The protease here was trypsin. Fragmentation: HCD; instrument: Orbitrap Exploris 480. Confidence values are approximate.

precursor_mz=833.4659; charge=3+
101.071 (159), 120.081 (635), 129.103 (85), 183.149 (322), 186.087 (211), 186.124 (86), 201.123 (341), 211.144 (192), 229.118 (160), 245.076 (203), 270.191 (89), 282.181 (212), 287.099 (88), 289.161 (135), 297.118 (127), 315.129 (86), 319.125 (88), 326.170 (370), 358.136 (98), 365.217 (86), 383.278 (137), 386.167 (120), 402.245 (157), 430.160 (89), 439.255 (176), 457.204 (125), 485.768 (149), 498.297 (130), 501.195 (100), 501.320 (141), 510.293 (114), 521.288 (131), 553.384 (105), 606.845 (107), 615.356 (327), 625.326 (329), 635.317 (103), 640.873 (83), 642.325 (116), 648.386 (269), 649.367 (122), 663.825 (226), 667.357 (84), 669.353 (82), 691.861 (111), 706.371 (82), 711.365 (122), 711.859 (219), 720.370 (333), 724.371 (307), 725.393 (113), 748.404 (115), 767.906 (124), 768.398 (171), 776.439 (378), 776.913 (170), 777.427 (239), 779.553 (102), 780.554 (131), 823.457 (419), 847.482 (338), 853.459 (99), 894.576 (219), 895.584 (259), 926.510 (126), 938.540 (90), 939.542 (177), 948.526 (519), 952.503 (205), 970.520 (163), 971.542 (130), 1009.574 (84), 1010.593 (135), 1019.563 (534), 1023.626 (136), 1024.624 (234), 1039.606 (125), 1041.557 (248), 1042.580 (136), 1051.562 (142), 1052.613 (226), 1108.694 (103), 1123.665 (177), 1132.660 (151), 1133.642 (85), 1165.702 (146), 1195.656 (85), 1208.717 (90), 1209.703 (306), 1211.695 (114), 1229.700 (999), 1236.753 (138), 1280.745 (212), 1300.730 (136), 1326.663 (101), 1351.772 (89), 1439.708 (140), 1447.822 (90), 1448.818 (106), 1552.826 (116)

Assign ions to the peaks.
immonium Q 101.071, immonium F 120.081, a2 201.123, b2 229.118, internal API 282.181, y2 289.161, b3 326.170, y3 402.245, b4 439.255, y4 501.320, y9^2 510.293, y11-NH3^2 606.845, y11^2 615.356, y5 648.386, b6-H2O 649.367, b6 667.357, y6 776.439, y7 847.482, y8 948.526, b9 952.503, y9 1019.563, b10 1051.562, y10 1132.660, y11-H2O 1211.695, y11 1229.700, y12 1300.730, y13 1447.822, y13 M+1 1448.818

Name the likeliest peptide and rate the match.
- EVPLDIADVVFAPIATAQFVLNR	fairly high

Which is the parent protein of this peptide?
Cell division protein FtsA (ftsA, B2ULV3), residues 176 to 198.

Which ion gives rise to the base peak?
What appears at m/z 1229.700 is y11, namely the last 11 residues (PIATAQFVLNR), charge 1+.